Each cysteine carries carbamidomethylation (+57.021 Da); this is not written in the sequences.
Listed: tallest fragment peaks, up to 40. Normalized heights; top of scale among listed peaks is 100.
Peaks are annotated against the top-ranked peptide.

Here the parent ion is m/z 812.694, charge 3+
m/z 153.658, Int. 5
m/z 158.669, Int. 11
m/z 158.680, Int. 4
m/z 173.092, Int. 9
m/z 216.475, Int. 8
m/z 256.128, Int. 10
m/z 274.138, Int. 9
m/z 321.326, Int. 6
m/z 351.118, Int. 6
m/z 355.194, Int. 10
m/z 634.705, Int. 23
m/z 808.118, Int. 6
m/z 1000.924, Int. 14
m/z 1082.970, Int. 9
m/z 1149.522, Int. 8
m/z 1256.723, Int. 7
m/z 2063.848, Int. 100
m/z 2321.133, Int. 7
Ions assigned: y19 = 2063.848, b2 = 173.092, b3 = 274.138, b3-H2O = 256.128, b4-H2O = 355.194
Candidates:
1. TATVGGAMMGSTHIYDM[Oxidation]STVM[Oxidation]SR: less likely, 10%
2. TATVGGAM[Oxidation]MGSTHIYDM[Oxidation]STVMSR: less likely, 10%
3. TATVGGAMM[Oxidation]GSTHIYDM[Oxidation]STVMSR: less likely, 10%
4. TATVGGAM[Oxidation]M[Oxidation]GSTHIYDMSTVMSR: less likely, 5%
Precursor neutral mass: 2435.060 Da

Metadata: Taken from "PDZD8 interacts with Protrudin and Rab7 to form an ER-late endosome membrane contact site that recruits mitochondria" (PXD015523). Sample species: Homo sapiens. DSP-crosslinked HCT116 lysates; antibody pull-down on protein G magnetic beads, on-column trypsin digestion, C18 StageTips; 50 cm PepMap column, 140 min gradient, Q Exactive Plus, data-dependent top-10 HCD; MaxQuant/Andromeda peak lists. Sample details: strain: HCT116; material: cells; treatment: DSP crosslinking; extract: immunoprecipitation, on-bead tryptic digest. Proteolysis: trypsin. Spectrometer: Q Exactive Plus. Processing: isotope clusters collapsed and converted to charge 1; other peaks left as measured.